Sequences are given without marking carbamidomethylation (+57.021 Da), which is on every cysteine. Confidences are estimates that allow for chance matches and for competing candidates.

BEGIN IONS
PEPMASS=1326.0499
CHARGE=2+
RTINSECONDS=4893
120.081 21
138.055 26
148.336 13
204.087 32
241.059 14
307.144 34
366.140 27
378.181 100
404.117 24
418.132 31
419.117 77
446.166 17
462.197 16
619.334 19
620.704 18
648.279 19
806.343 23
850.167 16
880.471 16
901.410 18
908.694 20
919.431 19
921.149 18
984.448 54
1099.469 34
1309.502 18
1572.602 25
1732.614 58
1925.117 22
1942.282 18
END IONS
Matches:
- FQGEWGTICDDGWDSYDAAVACK, confident, 99%
Modified residues: only the fixed ones
Elemental formula: C115H159N29O40S2
Bond coverage: 9 of 22
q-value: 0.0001
Peak identities:
| m/z | ion |
|---|---|
| 120.08 | immonium F |
| 307.14 | y2 |
| 378.18 | y3 |
| 446.17 | internal GWDS |
| 462.20 | b4 |
| 648.28 | b5 |
| 806.34 | b7 |
| 901.41 | b8-H2O |
| 919.43 | b8 |
| 984.45 | y9 |
| 1099.47 | y10 |
| 1309.50 | b11 |

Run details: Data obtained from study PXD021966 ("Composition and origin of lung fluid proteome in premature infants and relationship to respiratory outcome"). Sample from Homo sapiens. The sample: material: tracheal aspirate; clinical group: intubated premature infant with lung injury. Protein cleavage by trypsin. The instrument was Q Exactive, and the fragmentation method was HCD.